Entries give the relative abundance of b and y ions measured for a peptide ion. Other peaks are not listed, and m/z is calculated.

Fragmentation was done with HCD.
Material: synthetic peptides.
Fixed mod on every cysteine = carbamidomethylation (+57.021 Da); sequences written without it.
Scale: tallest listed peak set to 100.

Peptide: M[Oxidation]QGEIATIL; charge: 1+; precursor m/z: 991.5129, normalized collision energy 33
peak_mz:276.101 | rel:75 | id:b2;
peak_mz:333.123 | rel:32 | id:b3;
peak_mz:462.165 | rel:100 | id:b4;
peak_mz:575.249 | rel:27 | id:b5;
peak_mz:646.286 | rel:9 | id:b6;
peak_mz:747.334 | rel:6 | id:b7

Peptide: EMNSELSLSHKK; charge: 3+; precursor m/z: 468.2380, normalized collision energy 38
peak_mz:147.113 | rel:25 | id:y1;
peak_mz:206.637 | rel:1 | id:y3++;
peak_mz:250.153 | rel:5 | id:y4++;
peak_mz:261.090 | rel:6 | id:b2;
peak_mz:275.208 | rel:40 | id:y2;
peak_mz:306.695 | rel:6 | id:y5++;
peak_mz:350.211 | rel:24 | id:y6++;
peak_mz:375.133 | rel:2 | id:b3;
peak_mz:406.753 | rel:24 | id:y7++;
peak_mz:412.267 | rel:37 | id:y3;
peak_mz:462.165 | rel:2 | id:b4;
peak_mz:471.274 | rel:4 | id:y8++;
peak_mz:499.299 | rel:72 | id:y4;
peak_mz:514.790 | rel:13 | id:y9++;
peak_mz:571.812 | rel:5 | id:y10++;
peak_mz:612.383 | rel:35 | id:y5;
peak_mz:699.415 | rel:100 | id:y6;
peak_mz:812.499 | rel:43 | id:y7;
peak_mz:941.541 | rel:9 | id:y8;
peak_mz:1028.573 | rel:4 | id:y9

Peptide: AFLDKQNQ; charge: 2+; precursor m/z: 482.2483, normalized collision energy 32
peak_mz:147.076 | rel:24 | id:y1;
peak_mz:219.113 | rel:33 | id:b2;
peak_mz:261.119 | rel:4 | id:y2;
peak_mz:316.654 | rel:3 | id:y5++;
peak_mz:389.178 | rel:4 | id:y3;
peak_mz:517.273 | rel:10 | id:y4;
peak_mz:632.300 | rel:100 | id:y5;
peak_mz:703.377 | rel:4 | id:b6;
peak_mz:745.384 | rel:44 | id:y6;
peak_mz:817.420 | rel:3 | id:b7